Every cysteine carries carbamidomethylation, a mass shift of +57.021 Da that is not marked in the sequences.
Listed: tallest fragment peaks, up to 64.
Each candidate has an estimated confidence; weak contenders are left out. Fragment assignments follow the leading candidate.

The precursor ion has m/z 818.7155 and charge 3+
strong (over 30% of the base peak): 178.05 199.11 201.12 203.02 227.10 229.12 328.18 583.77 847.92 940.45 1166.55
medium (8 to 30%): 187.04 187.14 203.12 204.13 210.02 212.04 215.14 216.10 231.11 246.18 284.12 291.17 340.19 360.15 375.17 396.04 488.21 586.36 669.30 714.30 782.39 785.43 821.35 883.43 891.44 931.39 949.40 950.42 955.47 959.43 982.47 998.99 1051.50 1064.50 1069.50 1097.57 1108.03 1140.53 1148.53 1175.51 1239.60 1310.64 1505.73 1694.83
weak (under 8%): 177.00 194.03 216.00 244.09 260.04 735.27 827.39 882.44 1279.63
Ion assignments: 204.13 = y(2), 291.17 = y(3), 669.30 = y(6), 782.39 = y(7), 883.43 = y(8), 940.45 = y(9), 1069.50 = y(10), 1166.55 = y(11), 583.77 = y(11)^2, 1279.63 = y(12), 1505.73 = y(14), 215.14 = b(2), 375.17 = b(3), 821.35 = b(7), 949.40 = b(8), 1175.51 = b(10), 1051.50 = y(10)-H2O, 1148.53 = y(11)-H2O, 931.39 = b(8)-H2O, 187.14 = a(2), 216.10 = ASG internal, 284.12 = PEG internal, 340.19 = PEL internal, 360.15 = PFD internal, 488.21 = PFDQ internal, 714.30 = PFDQPE internal
Rank 1: TLCSPFDQPELPEGTLCFASGK, probability 99%
Precursor mass error: +0.2 ppm | Share of listed intensity explained: 38% | From protein: Proline--tRNA ligase, cytoplasmic (At3g62120, Q9M1R2) | Location: 497-518

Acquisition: Taxon: Arabidopsis thaliana. Measured on Q Exactive.